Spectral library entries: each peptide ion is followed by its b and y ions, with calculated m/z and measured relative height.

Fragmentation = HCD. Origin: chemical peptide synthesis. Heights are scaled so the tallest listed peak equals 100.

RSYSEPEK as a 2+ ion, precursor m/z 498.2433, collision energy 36
147.113	32	y1
276.155	6	y2
373.208	22	y3
407.204	6	b3
494.236	11	b4
623.278	100	b5
720.331	3	b6
849.374	26	b7

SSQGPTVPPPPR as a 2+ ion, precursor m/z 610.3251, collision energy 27
303.130	1	b3
360.151	5	b4
369.224	3	y3
430.753	5	y8^2
466.277	4	y4
523.293	3	y10^2
558.252	1	b6
563.330	100	y5
657.320	8	b7
662.398	3	y6
860.499	9	y8
917.520	11	y9

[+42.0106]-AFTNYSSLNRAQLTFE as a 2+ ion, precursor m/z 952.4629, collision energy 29
148.060	12	y1
261.123	27	b2
295.129	100	y2
362.171	23	b3
396.177	31	y3
476.214	24	b4
509.261	20	y4
598.788	10	b10^2
634.307	10	b11^2
637.319	4	y5
639.277	57	b5
698.336	11	b12^2
726.309	10	b6
754.878	16	b13^2
805.402	9	b14^2
864.457	10	y7
978.500	27	y8
1091.584	11	y9
1178.616	23	y10
1196.569	22	b10
1265.648	39	y11
1267.607	28	b11
1395.665	47	b12
1428.712	14	y12
1508.749	42	b13
1542.755	4	y13
1609.797	21	b14

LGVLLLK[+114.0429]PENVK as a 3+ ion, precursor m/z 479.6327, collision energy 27
147.113	3	y1
171.113	6	b2
246.181	1	y2
270.181	23	b3
293.663	15	y5^2
360.224	4	y3
383.265	19	b4
414.732	17	y6^2
471.274	11	y7^2
489.267	3	y4
496.349	19	b5
527.816	12	y8^2
584.358	9	y9^2
586.320	100	y5
609.433	8	b6
633.893	5	y10^2
662.403	8	y11^2
828.457	17	y6
851.571	2	b7
941.541	12	y7
1054.625	4	y8

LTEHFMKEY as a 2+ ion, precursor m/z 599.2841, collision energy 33
182.081	100	y1
215.139	47	b2
311.124	10	y2
427.697	48	y6^2
439.219	52	y3
444.226	7	b7^2
481.241	49	b4
492.218	15	y7^2
508.747	49	b8^2
542.742	37	y8^2
570.259	32	y4
628.309	88	b5
717.328	42	y5
759.349	66	b6
854.387	42	y6
887.444	27	b7
983.429	22	y7
1016.487	14	b8
1084.477	22	y8

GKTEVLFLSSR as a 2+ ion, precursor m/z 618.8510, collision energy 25
175.119	4	y1
186.124	84	b2
262.151	6	y2
287.171	13	b3
349.183	25	y3
388.221	1	b7^2
416.214	20	b4
462.267	22	y4
515.282	27	b5
526.293	2	y9^2
590.340	7	y10^2
609.336	69	y5
628.366	28	b6
722.420	78	y6
775.435	11	b7
821.488	39	y7
888.519	11	b8
950.531	37	y8
975.551	4	b9
1051.578	100	y9

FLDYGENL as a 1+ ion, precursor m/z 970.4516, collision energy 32
132.102	2	y1
246.145	16	y2
261.160	32	b2
375.187	3	y3
376.187	100	b3
432.209	3	y4
539.250	4	b4
595.272	7	y5
596.271	5	b5
710.299	1	y6
725.314	9	b6
839.357	3	b7

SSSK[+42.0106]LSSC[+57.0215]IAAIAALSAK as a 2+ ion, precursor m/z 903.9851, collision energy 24
147.113	2	y1
218.150	2	y2
305.182	14	y3
418.266	8	y4
432.209	18	b4
489.303	9	y5
545.293	22	b5
560.340	23	y6
632.325	7	b6
673.424	10	y7
719.357	2	b7
744.461	14	y8
773.437	10	y15^2
815.499	22	y9
816.953	7	y16^2
879.388	1	b8
928.583	14	y10
992.472	2	b9
1063.509	2	b10
1088.613	22	y11
1134.546	2	b11
1175.645	33	y12
1247.630	6	b12
1262.677	100	y13
1318.667	2	b13
1375.761	40	y14
1389.704	2	b14

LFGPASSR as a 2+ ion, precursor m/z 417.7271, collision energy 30
175.119	4	y1
259.140	18	y5^2
261.160	9	b2
262.151	1	y2
287.651	4	y6^2
318.181	2	b3
349.183	6	y3
420.220	10	y4
517.273	17	y5
574.294	100	y6
721.363	22	y7

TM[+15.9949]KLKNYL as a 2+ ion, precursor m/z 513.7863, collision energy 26
132.102	11	y1
249.090	56	b2
295.165	28	y2
366.707	6	b6^2
377.185	10	b3
389.745	9	y6^2
409.208	7	y3
448.239	100	b7^2
463.262	27	y7^2
490.269	17	b4
537.303	22	y4
618.364	12	b5
650.387	36	y5
732.407	18	b6
778.482	92	y6
895.471	9	b7
925.518	4	y7